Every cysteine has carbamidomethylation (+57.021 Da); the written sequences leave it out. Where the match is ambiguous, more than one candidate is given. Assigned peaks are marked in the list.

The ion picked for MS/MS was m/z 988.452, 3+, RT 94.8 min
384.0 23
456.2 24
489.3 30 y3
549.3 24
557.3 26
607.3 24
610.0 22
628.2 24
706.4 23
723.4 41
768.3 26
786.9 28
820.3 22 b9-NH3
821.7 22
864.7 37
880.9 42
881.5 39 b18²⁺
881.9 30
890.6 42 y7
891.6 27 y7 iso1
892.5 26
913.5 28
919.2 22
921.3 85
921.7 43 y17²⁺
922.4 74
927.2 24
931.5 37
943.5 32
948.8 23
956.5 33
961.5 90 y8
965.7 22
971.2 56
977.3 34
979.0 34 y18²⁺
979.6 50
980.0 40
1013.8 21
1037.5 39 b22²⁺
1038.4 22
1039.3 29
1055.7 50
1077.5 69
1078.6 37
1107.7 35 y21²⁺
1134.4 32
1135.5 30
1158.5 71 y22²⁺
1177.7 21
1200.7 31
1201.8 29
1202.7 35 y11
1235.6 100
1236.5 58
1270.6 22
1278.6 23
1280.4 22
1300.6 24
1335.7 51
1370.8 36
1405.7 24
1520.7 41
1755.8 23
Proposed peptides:
#1 SDTSGNSTSGLDATVHCAGALATNSVWQR, probable
Intensity explained: 22% | Bonds covered: 8 of 28 | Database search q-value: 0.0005 | Organism: Prymnesium parvum | Neutral mass: 2962.334 Da

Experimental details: Sample from Prymnesium parvum. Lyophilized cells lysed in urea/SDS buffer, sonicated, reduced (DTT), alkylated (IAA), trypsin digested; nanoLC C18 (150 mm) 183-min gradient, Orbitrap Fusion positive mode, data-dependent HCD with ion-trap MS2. The sample: strain: 12B1; material: lyophilized cell pellet; extract: tryptic peptides (urea/SDS lysate). The enzyme used for digestion was trypsin. These are CID spectra acquired on Orbitrap Fusion. The fragment scans are low resolution (about ±0.5 m/z).